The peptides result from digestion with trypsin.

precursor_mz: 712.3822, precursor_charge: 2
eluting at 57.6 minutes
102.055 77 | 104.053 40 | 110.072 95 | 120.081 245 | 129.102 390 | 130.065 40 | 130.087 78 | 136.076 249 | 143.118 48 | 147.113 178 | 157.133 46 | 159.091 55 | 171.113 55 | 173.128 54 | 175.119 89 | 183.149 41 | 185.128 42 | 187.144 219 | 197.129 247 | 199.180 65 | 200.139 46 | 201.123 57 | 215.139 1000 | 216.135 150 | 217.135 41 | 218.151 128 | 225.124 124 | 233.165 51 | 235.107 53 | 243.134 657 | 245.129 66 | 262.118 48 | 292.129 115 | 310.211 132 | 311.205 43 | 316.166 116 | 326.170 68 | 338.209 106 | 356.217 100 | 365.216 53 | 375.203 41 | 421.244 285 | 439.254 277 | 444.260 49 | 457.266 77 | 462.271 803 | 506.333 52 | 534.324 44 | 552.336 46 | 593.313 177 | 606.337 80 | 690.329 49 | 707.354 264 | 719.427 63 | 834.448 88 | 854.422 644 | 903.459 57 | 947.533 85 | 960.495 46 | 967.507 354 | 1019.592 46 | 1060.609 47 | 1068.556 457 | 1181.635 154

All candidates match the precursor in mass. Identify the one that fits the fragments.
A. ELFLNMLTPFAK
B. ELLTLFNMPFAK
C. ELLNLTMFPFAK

B (ELLTLFNMPFAK). Matching b and y ions: 6 for A, 13 for B and 8 for C.

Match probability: 0.90
Explained peaks: 102.055 = a1, 104.053 = immonium M, 120.081 = immonium F, 129.102 = y1-H2O, 130.087 = y1-NH3, 147.113 = y1, 200.139 = y2-H2O, 201.123 = y2-NH3, 215.139 = a2, 217.135 = int(PF-CO), 218.151 = y2, 225.124 = b2-H2O, 243.134 = b2, 245.129 = int(PF), 262.118 = int(FN), 316.166 = int(PFA), 338.209 = b3-H2O, 356.217 = b3, 365.216 = y3, 375.203 = int(LFN), 439.254 = b4-H2O, 444.260 = y4-H2O, 457.266 = b4, 462.271 = y4, 552.336 = b5-H2O, 593.313 = y5, 690.329 = y6-NH3, 707.354 = y6, 854.422 = y7, 967.507 = y8, 1068.556 = y9, 1181.635 = y10